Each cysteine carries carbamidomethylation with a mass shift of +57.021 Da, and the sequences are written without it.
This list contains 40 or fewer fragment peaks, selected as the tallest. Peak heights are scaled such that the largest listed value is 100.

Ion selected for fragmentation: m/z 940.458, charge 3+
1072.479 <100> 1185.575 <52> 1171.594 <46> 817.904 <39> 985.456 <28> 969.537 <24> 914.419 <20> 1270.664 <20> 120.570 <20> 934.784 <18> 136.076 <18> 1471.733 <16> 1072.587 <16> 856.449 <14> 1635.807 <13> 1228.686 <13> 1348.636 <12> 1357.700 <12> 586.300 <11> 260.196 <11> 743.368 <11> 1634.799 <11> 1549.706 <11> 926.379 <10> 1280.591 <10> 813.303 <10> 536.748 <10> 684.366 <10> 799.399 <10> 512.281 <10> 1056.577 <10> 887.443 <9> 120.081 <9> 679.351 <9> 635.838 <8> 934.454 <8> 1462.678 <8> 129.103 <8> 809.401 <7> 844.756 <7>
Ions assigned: 129.10 y1-H2O, 136.08 Y immonium, 260.20 y2, 512.28 y4, 536.75 y10^2, 586.30 b11^2, 635.84 b12^2, 679.35 b13^2, 684.37 y6, 743.37 b7, 799.40 y7, 817.90 b15^2, 844.76 y23^3, 856.45 b8, 914.42 y8, 934.45 precursor-H2O^3, 934.78 precursor-NH3^3, 969.54 b9, 985.46 y9, 1072.48 y10, 1171.59 b11, 1185.58 y11, 1270.66 b12, 1280.59 b24^2, 1348.64 y12, 1357.70 b13, 1462.68 y13, 1471.73 b14, 1549.71 y14, 1634.80 b15, 1635.81 b15+i
Proposed peptide: ATDLRADLLSDVSNYISADDTAHDLK
P(correct): 0.99
Competing matches: nothing close
Formula: C119H191N33O46; Calculated monoisotopic mass: 2818.3621 Da; Taxon: Caenorhabditis elegans; Stretches of unproven order: A1-D3, L4-D7, S10-D11, T21-A22, H23-D24, L25-K26

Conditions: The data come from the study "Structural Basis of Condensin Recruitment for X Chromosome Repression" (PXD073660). The sample originates from Caenorhabditis elegans. Recorded for this sample: treatment: BS3 cross-linking; dose: 0.5 mM BS3; extract: in-gel trypsin digest of cross-linked bands. Enzyme: trypsin. Recorded on Orbitrap Ascend.